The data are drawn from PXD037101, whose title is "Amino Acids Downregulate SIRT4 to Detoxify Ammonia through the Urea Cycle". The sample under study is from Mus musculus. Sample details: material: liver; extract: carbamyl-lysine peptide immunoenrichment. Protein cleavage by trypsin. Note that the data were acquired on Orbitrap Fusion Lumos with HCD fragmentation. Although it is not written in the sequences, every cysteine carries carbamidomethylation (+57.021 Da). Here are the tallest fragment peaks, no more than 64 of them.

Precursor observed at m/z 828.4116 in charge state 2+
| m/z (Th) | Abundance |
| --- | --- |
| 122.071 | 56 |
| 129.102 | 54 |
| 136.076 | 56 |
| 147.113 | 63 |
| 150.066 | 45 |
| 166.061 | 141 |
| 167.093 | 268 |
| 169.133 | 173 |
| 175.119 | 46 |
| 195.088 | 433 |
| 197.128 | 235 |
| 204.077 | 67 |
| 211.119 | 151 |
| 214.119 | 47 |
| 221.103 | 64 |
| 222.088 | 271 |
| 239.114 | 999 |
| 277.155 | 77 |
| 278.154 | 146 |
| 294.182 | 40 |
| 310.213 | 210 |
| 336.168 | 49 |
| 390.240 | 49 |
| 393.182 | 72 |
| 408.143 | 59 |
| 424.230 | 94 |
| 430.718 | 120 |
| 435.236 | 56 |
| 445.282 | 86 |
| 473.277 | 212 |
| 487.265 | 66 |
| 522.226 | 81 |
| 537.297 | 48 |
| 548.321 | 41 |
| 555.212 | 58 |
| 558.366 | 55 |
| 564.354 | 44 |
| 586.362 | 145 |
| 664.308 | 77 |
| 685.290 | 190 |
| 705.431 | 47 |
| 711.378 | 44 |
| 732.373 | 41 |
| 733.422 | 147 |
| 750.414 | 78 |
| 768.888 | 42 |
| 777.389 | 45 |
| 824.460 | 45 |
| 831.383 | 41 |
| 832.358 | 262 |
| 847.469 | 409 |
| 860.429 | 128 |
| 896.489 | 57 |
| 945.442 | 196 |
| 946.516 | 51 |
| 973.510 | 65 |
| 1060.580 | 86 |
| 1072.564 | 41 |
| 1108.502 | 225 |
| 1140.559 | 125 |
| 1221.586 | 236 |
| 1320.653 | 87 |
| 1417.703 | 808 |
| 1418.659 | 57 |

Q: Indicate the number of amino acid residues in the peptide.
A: Length: 13 residues.

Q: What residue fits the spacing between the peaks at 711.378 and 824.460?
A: The spacing of 113.082 matches leucine or isoleucine (L/I), whose residue mass is 113.084.

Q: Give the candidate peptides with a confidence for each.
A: THPVLYLFYEDMK 0.99

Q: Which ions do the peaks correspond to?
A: {"239.114": "b2", "1417.703": "y11", "832.358": "y6", "1221.586": "y9", "197.128": "int. PV", "1108.502": "y8", "473.277": "int. PVLY", "310.213": "int. PVL", "945.442": "y7", "685.290": "y5", "169.133": "int. PV-CO", "211.119": "a2", "278.154": "y2", "586.362": "int. PVLYL", "1320.653": "y10", "522.226": "y4", "277.155": "int. LY", "393.182": "y3", "221.103": "b2-H2O", "147.113": "y1", "408.143": "int. YED", "555.212": "int. FYED", "136.076": "Imm-Y", "435.236": "b4", "129.102": "y1-H2O", "390.240": "int. LYL", "336.168": "b3", "824.460": "b7", "711.378": "b6", "768.888": "y12-H2O++", "548.321": "b5"}

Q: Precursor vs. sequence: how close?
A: Theoretical m/z = 828.4105, thus error = +1.3 ppm.